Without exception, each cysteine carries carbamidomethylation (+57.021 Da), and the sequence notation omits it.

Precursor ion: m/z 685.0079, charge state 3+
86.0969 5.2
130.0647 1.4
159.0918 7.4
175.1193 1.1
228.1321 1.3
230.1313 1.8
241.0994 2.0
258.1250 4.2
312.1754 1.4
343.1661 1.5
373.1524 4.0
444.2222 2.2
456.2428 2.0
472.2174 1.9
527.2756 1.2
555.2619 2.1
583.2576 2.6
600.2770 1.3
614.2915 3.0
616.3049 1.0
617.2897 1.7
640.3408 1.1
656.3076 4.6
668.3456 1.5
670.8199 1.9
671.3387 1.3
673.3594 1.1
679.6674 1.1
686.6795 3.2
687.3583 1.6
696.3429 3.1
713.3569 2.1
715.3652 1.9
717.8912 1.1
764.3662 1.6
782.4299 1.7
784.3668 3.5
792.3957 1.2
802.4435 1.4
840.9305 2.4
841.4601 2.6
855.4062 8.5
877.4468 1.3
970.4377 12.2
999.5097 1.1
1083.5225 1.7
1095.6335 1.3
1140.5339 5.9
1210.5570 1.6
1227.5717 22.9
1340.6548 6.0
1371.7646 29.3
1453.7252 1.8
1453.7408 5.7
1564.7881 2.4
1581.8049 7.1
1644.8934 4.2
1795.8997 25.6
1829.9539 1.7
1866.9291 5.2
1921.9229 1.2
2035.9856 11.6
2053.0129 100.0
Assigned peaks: 175.1193 y1 +R | 312.1754 y2 +H | 555.2619 y4 +NE | 656.3076 y5 +T | 784.3668 y6 +Q | 855.4062 y7 +A | 970.4377 y8 +D | 1083.5225 y9 +L | 1140.5339 y10 +G | 1227.5717 y11 +S | 614.2915 y11^2 | 1340.6548 y12 +I | 670.8199 y12^2 | 1453.7408 y13 +L | 1581.8049 y14 +Q | 840.9305 y15^2 +V | 1795.8997 y16 +D | 1866.9291 y17 +A | 258.1250 b2 +WA | 373.1524 b3 +D | 472.2174 b4 +V | 600.2770 b5 +Q | 713.3569 b6 +L | 1210.5570 y11-NH3 | 1564.7881 y14-NH3 | 583.2576 b5-NH3 | 696.3429 b6-NH3 | 230.1313 a2 | 444.2222 a4 | 2053.0129 parent | 228.1321 int VQ | 456.2428 int DVQL | 86.0969 immonium L/I | 159.0918 immonium W
Ranking:
1. WADVQLISGLDAQTNEHR (70%)
2. WADVQLISGIDAQTNEHR (25%)
I/L variants: identical fragment masses.
Neutral mass: 2052.002 Da

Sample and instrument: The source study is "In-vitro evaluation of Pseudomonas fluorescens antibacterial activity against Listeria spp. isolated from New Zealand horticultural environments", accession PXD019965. Sampled organism(s): Pseudomonas fluorescens. Experimental condition: material: cells; medium: BHI broth; time: 24 h growth; extract: whole-cell lysate, tryptic digest. The protease used was trypsin. Instrument for these spectra: TripleTOF 6600.